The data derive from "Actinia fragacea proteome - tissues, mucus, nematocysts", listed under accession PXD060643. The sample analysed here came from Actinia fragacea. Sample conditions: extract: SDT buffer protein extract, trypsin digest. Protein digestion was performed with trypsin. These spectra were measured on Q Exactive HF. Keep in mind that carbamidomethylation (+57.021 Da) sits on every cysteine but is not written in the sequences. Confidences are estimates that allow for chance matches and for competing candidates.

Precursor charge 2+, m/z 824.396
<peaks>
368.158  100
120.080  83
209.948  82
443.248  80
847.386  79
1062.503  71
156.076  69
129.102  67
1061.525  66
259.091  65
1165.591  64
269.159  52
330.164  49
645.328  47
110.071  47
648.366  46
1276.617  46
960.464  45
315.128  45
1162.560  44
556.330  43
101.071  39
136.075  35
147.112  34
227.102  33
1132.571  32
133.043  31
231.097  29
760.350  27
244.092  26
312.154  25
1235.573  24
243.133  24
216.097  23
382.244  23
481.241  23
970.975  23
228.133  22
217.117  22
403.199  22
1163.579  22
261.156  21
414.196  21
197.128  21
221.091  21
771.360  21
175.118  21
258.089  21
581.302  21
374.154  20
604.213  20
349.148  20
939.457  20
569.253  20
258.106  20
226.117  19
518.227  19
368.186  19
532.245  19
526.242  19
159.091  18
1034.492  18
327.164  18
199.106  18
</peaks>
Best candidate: EEINTTLSDLENNR
P(correct): 99%
Competing matches: none in contention
Modified residues: none | Calculated mass: 1646.7748 Da | Matched intensity: 23% | Backbone bonds with an ion: 11 of 13 | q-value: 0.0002 | Source protein: Enoyl-CoA delta isomerase 1, mitochondrial (LOC116291457, A0A6P8HPA0) | Precursor neutral mass: 1646.777 Da | Order not shown by the fragments: none
Assignments:
847.386: y7+
1061.525: y9+
259.091: b2+
645.328: y5+
1276.617: y11+
960.464: y8+
1162.560: y10+
231.097: a2+
760.350: y6+
403.199: y3+
175.118: y1+
569.253: b5-H2O+
532.245: y4+